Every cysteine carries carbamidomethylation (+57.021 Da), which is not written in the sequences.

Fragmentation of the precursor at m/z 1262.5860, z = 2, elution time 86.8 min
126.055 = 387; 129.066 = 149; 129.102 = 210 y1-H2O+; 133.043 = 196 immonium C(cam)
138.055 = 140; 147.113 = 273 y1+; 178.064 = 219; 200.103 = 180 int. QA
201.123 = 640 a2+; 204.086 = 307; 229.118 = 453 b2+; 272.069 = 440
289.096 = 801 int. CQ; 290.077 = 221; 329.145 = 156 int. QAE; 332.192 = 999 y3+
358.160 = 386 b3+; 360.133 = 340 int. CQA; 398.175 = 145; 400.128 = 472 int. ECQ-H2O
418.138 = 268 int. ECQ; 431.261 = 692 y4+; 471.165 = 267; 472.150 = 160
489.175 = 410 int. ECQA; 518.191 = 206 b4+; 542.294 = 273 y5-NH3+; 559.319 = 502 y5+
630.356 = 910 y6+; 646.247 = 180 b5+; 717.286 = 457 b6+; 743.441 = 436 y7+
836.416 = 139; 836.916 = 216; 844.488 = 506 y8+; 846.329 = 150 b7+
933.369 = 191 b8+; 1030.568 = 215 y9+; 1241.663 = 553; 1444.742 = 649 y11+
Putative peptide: DIECQAESFPN(+203.08)WTLAQVGQK
Probability correct: 0.80

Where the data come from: The study covers Mycobacterium tuberculosis and Homo sapiens. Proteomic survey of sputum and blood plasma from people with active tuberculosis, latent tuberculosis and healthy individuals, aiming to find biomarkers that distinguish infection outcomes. Sample conditions: extract: FASP tryptic digest. The peptides result from digestion with trypsin. Spectra were acquired by HCD fragmentation; the instrument was Q Exactive.